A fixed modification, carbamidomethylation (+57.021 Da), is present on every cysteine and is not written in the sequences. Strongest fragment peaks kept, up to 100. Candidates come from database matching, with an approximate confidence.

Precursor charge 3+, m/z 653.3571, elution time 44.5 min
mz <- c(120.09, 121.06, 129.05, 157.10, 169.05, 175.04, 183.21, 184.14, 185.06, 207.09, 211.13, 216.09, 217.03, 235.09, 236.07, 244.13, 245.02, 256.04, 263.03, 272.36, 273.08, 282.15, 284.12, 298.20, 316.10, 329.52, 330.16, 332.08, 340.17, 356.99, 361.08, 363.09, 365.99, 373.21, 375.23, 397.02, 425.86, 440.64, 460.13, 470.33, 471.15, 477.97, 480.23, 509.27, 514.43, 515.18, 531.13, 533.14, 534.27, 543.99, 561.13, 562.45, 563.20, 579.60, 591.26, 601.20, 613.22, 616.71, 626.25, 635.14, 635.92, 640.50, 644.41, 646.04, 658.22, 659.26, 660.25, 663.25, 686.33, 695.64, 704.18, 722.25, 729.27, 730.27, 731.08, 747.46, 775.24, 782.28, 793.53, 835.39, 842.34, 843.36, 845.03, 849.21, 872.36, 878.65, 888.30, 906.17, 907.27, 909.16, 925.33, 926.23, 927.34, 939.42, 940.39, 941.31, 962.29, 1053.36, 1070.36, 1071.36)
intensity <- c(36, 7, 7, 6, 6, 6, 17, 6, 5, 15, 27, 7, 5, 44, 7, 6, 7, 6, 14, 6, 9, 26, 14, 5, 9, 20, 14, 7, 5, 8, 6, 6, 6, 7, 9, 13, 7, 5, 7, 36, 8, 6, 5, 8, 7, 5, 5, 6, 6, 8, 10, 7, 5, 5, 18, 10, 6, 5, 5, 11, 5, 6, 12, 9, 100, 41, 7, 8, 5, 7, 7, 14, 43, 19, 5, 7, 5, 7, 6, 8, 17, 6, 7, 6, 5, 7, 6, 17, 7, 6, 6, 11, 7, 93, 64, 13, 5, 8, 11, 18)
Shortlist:
1. DFSQLMLALPLAPWISR (firm)
Modifications: none
Matched intensity: 49%
Bond coverage: 11 of 16
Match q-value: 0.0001
Taxon: Drosophila melanogaster
Observed mass: 1957.049 Da
Annotated peaks: imm(F) (120.09), y1 (175.04), a2 (235.09), b2 (263.03), y5²⁺ (329.52), y3 (375.23), y8²⁺ (470.33), y4 (561.13), b5 (591.26), y5 (658.22), y5+i (659.26), b6-H2O (704.18), b6 (722.25), y6 (729.27), y6+i (730.27), b7 (835.39), y7 (842.34), y7+i (843.36), b8-H2O (888.30), y8 (939.42), y8+i (940.39)

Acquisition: Species listed for the study: Drosophila melanogaster and Homo sapiens. Proteolysis: trypsin. The spectra were recorded on Orbitrap Fusion. Expect fragment mass errors of up to 0.5 m/z.